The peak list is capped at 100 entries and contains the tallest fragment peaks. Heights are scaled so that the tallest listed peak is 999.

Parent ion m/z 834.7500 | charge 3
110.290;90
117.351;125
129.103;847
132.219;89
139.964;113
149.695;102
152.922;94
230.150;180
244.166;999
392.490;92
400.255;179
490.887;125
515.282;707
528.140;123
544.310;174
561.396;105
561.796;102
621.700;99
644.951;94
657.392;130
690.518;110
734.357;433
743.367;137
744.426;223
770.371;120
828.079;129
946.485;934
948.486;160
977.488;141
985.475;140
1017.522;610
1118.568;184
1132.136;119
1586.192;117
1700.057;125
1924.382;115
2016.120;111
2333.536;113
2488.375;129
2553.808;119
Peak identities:
129.103 → y1-H2O
230.150 → b2
244.166 → y2
400.255 → b4
515.282 → b5
544.310 → y6
657.392 → y7
734.357 → b16-H2O++
743.367 → b16++
744.426 → y8
770.371 → b17-NH3++
946.485 → y10
985.475 → y22-H2O++
1017.522 → y11
1118.568 → y12
Sequences that fit:
- TKVADPGPASTGSNTTASDSLGGSVPK (highly likely)
Mods: none | Calculated mass: 2501.2245 Da | Precursor mass error: +1.4 ppm | Share of listed intensity explained: 68% | Cleavages seen: 10 of 26 | Source protein: Ras-responsive element-binding protein 1 (RREB1, Q92766) | Protein positions: 1084-1110 | Observed mass: 2501.228 Da

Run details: The sample was taken from Homo sapiens. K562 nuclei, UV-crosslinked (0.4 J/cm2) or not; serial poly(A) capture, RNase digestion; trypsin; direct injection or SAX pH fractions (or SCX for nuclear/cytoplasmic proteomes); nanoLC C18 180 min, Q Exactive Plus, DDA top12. Sample details: strain: K562; material: nuclear fraction; extract: total protein; method: nanoLC-MS/MS Q Exactive Plus, data-dependent; fraction: unfractionated. The sample was digested using trypsin. Fragmentation by HCD.